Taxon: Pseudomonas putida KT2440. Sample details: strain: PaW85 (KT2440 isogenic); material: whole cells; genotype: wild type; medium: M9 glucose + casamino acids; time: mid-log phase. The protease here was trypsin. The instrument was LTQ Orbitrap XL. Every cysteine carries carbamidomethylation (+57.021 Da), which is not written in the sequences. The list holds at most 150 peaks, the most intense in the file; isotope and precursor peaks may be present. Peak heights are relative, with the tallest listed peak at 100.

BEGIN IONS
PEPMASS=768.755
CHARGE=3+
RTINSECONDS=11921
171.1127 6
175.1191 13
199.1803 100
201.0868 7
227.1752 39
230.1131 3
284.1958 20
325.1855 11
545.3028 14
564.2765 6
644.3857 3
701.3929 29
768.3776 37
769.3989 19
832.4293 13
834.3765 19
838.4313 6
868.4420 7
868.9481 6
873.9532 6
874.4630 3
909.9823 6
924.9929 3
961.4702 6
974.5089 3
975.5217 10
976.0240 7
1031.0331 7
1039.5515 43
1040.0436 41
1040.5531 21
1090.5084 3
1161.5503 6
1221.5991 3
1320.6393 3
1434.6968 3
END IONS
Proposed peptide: ILGATIDQNAHAELVNKLAAEI
ID confidence: 90%
PTMs: none; Calculated mass: 2303.2485 Da; Matched intensity: 49%; Bond coverage: 6 of 21; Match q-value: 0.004; Order not fixed by the main ion series: D7-N16, K17-I22
Interpreted peaks: 644.3857 (y6), 868.4420 (y16 2+), 924.9929 (y17 2+), 975.5217 (y18 2+), 1039.5515 (y20 2+), 227.1752 (b2), 284.1958 (b3), 1031.0331 (y20-NH3 2+), 199.1803 (a2), 171.1127 (int LG), 201.0868 (int AE), 230.1131 (int GAT), 868.9481 (y16 2+ isotope), 976.0240 (y18 2+ isotope)